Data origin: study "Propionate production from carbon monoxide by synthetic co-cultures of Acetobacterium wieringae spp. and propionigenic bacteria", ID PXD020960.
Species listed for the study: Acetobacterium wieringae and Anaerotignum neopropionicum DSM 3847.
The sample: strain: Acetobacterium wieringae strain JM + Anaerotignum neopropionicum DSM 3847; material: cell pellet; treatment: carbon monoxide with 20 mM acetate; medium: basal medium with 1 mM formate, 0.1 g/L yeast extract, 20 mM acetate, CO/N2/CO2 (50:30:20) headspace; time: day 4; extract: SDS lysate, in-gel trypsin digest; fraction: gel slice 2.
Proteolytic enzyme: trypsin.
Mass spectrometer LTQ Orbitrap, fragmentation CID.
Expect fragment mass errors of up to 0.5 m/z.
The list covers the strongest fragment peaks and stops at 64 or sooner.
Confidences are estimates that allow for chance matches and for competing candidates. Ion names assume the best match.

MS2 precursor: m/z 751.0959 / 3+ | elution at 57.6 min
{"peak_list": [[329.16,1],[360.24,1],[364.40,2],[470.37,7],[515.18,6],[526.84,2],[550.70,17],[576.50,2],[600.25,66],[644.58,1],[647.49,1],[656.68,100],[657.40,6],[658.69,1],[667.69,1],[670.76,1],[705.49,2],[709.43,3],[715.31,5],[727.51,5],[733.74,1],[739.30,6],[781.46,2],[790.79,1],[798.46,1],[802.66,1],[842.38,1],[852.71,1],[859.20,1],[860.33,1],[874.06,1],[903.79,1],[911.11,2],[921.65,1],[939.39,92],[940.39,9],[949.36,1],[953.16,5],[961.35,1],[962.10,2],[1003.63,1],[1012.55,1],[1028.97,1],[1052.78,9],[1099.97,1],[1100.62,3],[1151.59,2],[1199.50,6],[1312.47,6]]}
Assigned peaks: y9++ at 470.37, y10++ at 526.84, b10++ at 550.70, b11++ at 600.25, b12++ at 656.68, b13++ at 705.49, y7-H2O at 709.43, y7 at 727.51, y9 at 939.39, y9 isotope at 940.39, b18-H2O++ at 953.16, y20++ at 1052.78, b10 at 1100.62, y11 at 1151.59, b11 at 1199.50
Leading candidate: M[+15.9949]IVPLQFLAAVLPDPSTLGPR
Assignment confidence: 0.90
Modifications: oxidation on M1
Matched intensity: 83%
Precursor neutral mass: 2250.266 Da